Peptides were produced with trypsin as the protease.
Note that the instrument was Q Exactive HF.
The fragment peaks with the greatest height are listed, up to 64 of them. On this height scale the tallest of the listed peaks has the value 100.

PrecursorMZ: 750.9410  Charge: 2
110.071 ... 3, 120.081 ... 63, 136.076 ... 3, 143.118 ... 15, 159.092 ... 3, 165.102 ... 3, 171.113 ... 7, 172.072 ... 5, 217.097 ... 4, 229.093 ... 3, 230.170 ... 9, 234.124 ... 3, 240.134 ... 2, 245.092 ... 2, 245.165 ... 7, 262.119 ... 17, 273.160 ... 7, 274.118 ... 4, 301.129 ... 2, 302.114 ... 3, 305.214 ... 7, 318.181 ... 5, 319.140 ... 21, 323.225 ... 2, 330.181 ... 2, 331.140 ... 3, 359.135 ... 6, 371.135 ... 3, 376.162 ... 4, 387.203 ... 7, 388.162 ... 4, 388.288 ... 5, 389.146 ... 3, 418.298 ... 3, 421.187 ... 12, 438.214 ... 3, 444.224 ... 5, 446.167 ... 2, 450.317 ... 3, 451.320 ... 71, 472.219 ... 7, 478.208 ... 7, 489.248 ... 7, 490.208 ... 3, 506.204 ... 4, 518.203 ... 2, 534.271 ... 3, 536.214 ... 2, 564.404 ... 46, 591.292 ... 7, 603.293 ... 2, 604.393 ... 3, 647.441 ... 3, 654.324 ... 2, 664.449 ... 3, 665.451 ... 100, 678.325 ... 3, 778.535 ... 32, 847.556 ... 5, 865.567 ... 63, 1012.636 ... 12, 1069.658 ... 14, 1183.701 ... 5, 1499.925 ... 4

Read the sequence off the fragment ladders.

For precursor m/z 750.9410 and charge 2+: neutral mass 1499.867 Da.

The y series is read from the C-terminus and starts from water plus a proton (19.018):
y1 451.320: +432.302 = K(+304.21)
y2 564.404: +113.084 = L/I
y3 665.451: +101.047 = T
y4 778.535: +113.084 = L/I
y5 865.567: +87.032 = S
y6 1012.636: +147.069 = F
y7 1069.658: +57.022 = G
y8 1183.701: +114.043 = N
Delta (MH+ - last y): 317.17 = residues left unassigned

b series, read from the N-terminus, beginning at a proton (1.007):
b2 171.113: +170.106 = tentatively A + V, or G + L/I, order unknown
b3 318.181: +147.068 = F
b5 489.248: +171.067 = tentatively G + N, order unknown

Together the steps give <gap 170.106>FNGFSLTLK(tmtpro), with each open stretch written as its mass. L stands for leucine or isoleucine, which have the same mass.

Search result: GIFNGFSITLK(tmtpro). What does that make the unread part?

- GI: calculated 170.106, observed 170.106
Peptide mass: 1499.867 Da (calculated).

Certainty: almost certain
Ion assignments:
imm. F	120.081
a2	143.118
b2	171.113
NG internal	172.072
FN-CO internal	234.124
FN internal	262.119
tag ion	305.214
b3	318.181
FNG internal	319.140
y1	451.320
b5-NH3	472.219
b5	489.248
y2	564.404
y3-H2O	647.441
y3	665.451
y4	778.535
y5-H2O	847.556
y5	865.567
y6	1012.636
y7	1069.658
y8	1183.701